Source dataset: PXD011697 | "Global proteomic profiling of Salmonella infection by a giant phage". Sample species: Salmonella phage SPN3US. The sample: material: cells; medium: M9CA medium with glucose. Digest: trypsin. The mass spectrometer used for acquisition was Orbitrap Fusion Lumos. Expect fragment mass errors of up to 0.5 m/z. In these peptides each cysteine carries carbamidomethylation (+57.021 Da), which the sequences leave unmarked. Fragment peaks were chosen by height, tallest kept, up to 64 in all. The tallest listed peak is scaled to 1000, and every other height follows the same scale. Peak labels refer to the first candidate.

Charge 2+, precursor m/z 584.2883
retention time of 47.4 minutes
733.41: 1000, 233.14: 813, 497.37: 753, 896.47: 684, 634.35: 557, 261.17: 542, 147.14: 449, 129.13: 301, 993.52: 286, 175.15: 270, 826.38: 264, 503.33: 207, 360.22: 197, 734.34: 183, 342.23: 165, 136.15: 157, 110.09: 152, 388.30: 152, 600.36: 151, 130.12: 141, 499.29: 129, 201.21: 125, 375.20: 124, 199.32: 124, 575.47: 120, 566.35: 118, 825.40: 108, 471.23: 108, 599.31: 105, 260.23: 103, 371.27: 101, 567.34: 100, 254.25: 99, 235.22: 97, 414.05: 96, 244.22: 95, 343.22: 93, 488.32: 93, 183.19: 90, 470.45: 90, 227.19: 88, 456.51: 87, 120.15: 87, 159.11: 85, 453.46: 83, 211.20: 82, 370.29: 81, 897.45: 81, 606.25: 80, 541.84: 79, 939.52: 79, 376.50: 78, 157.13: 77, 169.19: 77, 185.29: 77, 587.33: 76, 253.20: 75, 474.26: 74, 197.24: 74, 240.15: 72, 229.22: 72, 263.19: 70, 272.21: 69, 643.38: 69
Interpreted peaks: 260.23 is y2 +LK | 388.30 is y3 +Q | 503.33 is y4 +D | 634.35 is y5 +M | 733.41 is y6 +V | 896.47 is y7 +Y | 993.52 is y8 +P | 497.37 is y8++ | 175.15 is b2 +SS | 272.21 is b3 +P | 129.13 is y1-H2O | 370.29 is y3-H2O | 371.27 is y3-NH3 | 157.13 is b2-H2O | 244.22 is a3 | 147.14 is y1 or a2 | 575.47 is precursor-H2O++ | 136.15 is immonium Y | 734.34 is y6 M+1 | 897.45 is y7 M+1
Putative peptide: SSPYVMDQLK, 99%
Chemical formula: C51H82N12O17S
Calculated mass: 1166.5642 Da
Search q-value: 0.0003
Measured neutral mass: 1166.562 Da
Order taken from the database: L9-K10